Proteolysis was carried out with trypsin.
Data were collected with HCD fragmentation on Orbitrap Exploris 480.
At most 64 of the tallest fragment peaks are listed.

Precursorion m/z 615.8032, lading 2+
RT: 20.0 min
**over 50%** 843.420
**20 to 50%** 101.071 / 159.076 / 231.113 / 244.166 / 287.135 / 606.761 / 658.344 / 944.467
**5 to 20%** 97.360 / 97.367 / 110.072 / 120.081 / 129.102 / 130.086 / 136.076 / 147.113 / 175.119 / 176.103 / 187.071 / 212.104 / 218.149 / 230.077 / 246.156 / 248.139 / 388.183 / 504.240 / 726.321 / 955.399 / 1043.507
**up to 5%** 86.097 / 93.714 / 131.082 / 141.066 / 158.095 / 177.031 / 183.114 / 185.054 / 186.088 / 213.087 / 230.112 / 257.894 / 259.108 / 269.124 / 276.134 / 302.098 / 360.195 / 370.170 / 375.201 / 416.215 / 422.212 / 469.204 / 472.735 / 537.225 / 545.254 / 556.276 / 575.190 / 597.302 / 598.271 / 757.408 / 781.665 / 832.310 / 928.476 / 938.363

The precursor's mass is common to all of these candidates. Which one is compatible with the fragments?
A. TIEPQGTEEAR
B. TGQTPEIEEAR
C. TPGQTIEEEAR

(B)

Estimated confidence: confident, 99%
Peak labels:
y_1	175.119
y_2	246.156
y_3	375.201
y_4	504.240
y_7	843.420
y_7^2+	422.212
y_8	944.467
y_8^2+	472.735
b_2	159.076
b_3	287.135
b_4	388.183
y_10-H2O^2+	556.276
b_2-H2O	141.066
b_3-H2O	269.124
b_4-H2O	370.170
a_2	131.082
int(PEIEE)	598.271
imm L/I	86.097
imm Q	101.071
Likely interfering peptide: DADGNVIEGDPK/2 at m/z 615.28, with y_1 147.113, b_2 187.071, y_2 244.166, b_3 302.098, y_4 416.215, y_5 545.254, y_6 658.344, y_7 757.408, y_9 928.476